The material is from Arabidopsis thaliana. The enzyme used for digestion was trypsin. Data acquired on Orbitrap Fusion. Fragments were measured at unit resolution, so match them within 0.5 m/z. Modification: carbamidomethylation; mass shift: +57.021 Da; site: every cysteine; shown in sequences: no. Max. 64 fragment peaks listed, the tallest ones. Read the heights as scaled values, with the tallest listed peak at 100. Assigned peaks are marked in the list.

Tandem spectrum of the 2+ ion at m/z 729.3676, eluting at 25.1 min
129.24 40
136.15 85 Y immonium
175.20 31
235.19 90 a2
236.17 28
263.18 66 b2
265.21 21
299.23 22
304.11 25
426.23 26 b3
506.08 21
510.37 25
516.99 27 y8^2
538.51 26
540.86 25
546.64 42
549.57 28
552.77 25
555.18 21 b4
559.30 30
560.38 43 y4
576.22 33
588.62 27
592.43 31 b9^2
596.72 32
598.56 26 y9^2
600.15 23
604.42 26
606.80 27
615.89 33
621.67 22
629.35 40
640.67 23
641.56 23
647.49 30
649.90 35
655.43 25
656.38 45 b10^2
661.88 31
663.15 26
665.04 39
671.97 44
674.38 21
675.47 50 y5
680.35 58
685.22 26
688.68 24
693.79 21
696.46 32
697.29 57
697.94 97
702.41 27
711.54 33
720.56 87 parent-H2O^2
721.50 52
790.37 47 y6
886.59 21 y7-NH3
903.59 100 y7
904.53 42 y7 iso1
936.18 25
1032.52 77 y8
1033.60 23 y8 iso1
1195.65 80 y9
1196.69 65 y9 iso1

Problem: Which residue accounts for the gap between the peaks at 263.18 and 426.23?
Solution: Gap of 163.05 observed, consistent with residue mass 163.06 for tyrosine (Y).

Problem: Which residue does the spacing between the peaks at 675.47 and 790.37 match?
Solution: A difference of 114.90 is observed; it matches aspartate (D), residue mass 115.03.

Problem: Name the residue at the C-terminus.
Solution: K, lysine.

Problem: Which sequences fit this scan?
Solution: VYYELDDERKK [0.99]

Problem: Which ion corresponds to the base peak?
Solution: The peak at m/z 903.59 is the ion y7, which here means the last 7 residues (LDDERKK), charge 1+.